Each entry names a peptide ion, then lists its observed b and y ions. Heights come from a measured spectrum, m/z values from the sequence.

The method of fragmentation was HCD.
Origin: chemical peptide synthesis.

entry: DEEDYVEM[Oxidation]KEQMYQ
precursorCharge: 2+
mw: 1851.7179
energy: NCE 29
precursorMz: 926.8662
ms2:
  147.076: 986  # y1
  245.077: 808  # b2
  310.140: 1000  # y2
  374.119: 328  # b3
  441.180: 95  # y3
  489.146: 680  # b4
  569.239: 62  # y4
  642.750: 87  # b10^2
  652.210: 388  # b5
  706.780: 148  # b11^2
  751.278: 216  # b6
  772.300: 83  # b12^2
  826.376: 206  # y6
  973.412: 256  # y7
  1102.454: 434  # y8
  1201.523: 234  # y9
  1284.494: 82  # b10
  1412.552: 79  # b11

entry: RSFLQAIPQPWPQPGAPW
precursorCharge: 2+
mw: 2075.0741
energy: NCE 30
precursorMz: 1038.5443
ms2:
  205.097: 62  # y1
  302.150: 1000  # y2
  373.187: 64  # y3
  391.209: 6  # b3
  430.208: 5  # y4
  504.293: 17  # b4
  527.261: 526  # y5
  569.822: 5  # b10^2
  632.352: 36  # b5
  655.320: 5  # y6
  662.862: 9  # b11^2
  703.389: 94  # b6
  711.388: 18  # b12^2
  752.373: 167  # y7
  816.473: 434  # b7
  913.525: 13  # b8
  938.452: 12  # y8
  1035.505: 62  # y9
  1041.584: 201  # b9
  1138.637: 16  # b10
  1163.563: 5  # y10
  1260.616: 56  # y11
  1324.716: 244  # b11
  1421.769: 10  # b12
  1549.827: 178  # b13
  1703.902: 8  # b15
  1774.939: 77  # b16

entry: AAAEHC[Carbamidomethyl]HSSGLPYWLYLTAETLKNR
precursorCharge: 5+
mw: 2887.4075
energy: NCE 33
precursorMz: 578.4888
ms2:
  175.119: 245  # y1
  289.162: 76  # y2
  416.238: 160  # y7^2
  417.257: 141  # y3
  466.762: 718  # y8^2
  504.701: 447  # b10^2
  523.230: 80  # b14^3
  523.304: 761  # y9^2
  530.341: 91  # y4
  561.243: 1000  # b11^2
  604.835: 990  # y10^2
  609.770: 559  # b12^2
  631.389: 239  # y5
  661.377: 298  # y11^2
  691.301: 614  # b13^2
  754.417: 98  # y12^2
  760.431: 325  # y6
  784.341: 202  # b14^2
  831.468: 379  # y7
  840.883: 91  # b15^2
  932.516: 506  # y8
  1045.600: 126  # y9
  1056.560: 92  # y18^2
  1121.479: 449  # b11

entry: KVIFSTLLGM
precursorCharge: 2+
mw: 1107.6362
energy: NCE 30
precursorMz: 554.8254
ms2:
  150.058: 551  # y1
  207.080: 1000  # y2
  228.171: 30  # b2
  320.164: 203  # y3
  341.255: 141  # b3
  395.247: 21  # b7^2
  433.248: 26  # y4
  451.789: 25  # b8^2
  480.300: 14  # b9^2
  488.323: 103  # b4
  575.355: 45  # b5
  621.328: 25  # y6
  676.403: 169  # b6
  768.396: 27  # y7
  789.487: 682  # b7
  881.480: 7  # y8
  902.571: 542  # b8
  959.592: 204  # b9

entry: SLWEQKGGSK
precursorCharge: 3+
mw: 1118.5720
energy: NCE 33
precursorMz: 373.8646
ms2:
  147.113: 375  # y1
  201.123: 211  # b2
  234.145: 149  # y2
  291.166: 161  # y3
  348.188: 1000  # y4
  367.196: 20  # y7^2
  387.203: 21  # b3
  460.235: 188  # y8^2
  476.283: 452  # y5
  604.341: 371  # y6
  733.384: 642  # y7
  919.463: 25  # y8

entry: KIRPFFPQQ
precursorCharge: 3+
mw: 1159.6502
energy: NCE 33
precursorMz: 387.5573
ms2:
  147.076: 1000  # y1
  242.186: 101  # b2
  248.174: 25  # b4^2
  321.708: 164  # b5^2
  395.242: 768  # b6^2
  398.287: 109  # b3
  443.769: 263  # b7^2
  495.340: 48  # b4
  507.798: 68  # b8^2
  642.409: 265  # b5
  789.477: 699  # b6

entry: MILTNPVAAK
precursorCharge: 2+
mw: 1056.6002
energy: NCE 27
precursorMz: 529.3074
ms2:
  147.113: 14  # y1
  245.132: 411  # b2
  289.187: 31  # y3
  350.703: 3  # y7^2
  358.216: 57  # b3
  388.255: 4  # y4
  407.245: 45  # y8^2
  459.264: 21  # b4
  463.787: 20  # y9^2
  485.308: 118  # y5
  573.307: 8  # b5
  599.351: 120  # y6
  700.399: 377  # y7
  769.428: 2  # b7
  813.483: 1000  # y8
  840.465: 3  # b8
  926.567: 104  # y9

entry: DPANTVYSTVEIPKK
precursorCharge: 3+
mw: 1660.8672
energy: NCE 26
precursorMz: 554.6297
ms2:
  147.113: 459  # y1
  213.087: 417  # b2
  275.208: 91  # y2
  284.124: 302  # b3
  307.697: 65  # y5^2
  357.231: 281  # y6^2
  372.261: 792  # y3
  398.167: 156  # b4
  407.755: 162  # y7^2
  451.271: 239  # y8^2
  485.345: 403  # y4
  499.215: 308  # b5
  532.803: 526  # y9^2
  582.337: 233  # y10^2
  598.283: 583  # b6
  614.387: 1000  # y5
  632.861: 325  # y11^2
  689.882: 487  # y12^2
  713.456: 484  # y6
  725.401: 589  # y13^2
  758.388: 63  # b14^2
  761.346: 263  # b7
  814.503: 350  # y7
  901.535: 391  # y8
  1064.599: 337  # y9

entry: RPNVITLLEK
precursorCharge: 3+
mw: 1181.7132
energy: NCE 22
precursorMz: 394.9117
ms2:
  147.113: 32  # y1
  234.140: 27  # b4^2
  251.665: 16  # y4^2
  254.161: 75  # b2
  276.155: 66  # y2
  290.682: 30  # b5^2
  302.189: 41  # y5^2
  341.206: 60  # b6^2
  358.731: 30  # y6^2
  368.204: 259  # b3
  389.239: 259  # y3
  397.748: 6  # b7^2
  467.272: 1000  # b4
  502.324: 134  # y4
  580.357: 86  # b5
  603.371: 848  # y5
  681.404: 35  # b6
  716.455: 143  # y6
  794.488: 10  # b7

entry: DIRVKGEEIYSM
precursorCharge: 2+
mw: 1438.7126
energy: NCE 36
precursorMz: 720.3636
ms2:
  150.058: 580  # y1
  229.118: 115  # b2
  237.090: 1000  # y2
  385.219: 295  # b3
  399.727: 118  # b7^2
  400.154: 181  # y3
  464.248: 506  # b8^2
  484.288: 229  # b4
  520.790: 423  # b9^2
  602.322: 132  # b10^2
  612.383: 232  # b5
  645.838: 63  # b11^2
  662.850: 63  # y11^2
  669.404: 53  # b6
  798.447: 236  # b7
  927.489: 838  # b8
  1040.573: 331  # b9
  1203.637: 131  # b10

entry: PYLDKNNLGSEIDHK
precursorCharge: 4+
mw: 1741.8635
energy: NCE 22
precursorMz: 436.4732
ms2:
  142.589: 169  # y2^2
  147.113: 123  # y1
  256.645: 432  # y4^2
  261.123: 251  # b2
  284.172: 251  # y2
  393.193: 381  # y7^2
  399.199: 485  # y3
  423.211: 138  # b7^2
  457.228: 134  # y12^3
  489.234: 144  # b4
  494.923: 1000  # y13^3
  506.757: 166  # y9^2
  508.264: 338  # b9^2
  512.283: 376  # y4
  549.278: 765  # y14^3
  551.780: 208  # b10^2
  616.301: 492  # b11^2
  641.325: 178  # y5
  685.339: 219  # y12^2
  728.357: 135  # y6
  730.357: 135  # b13^2
  785.379: 217  # y7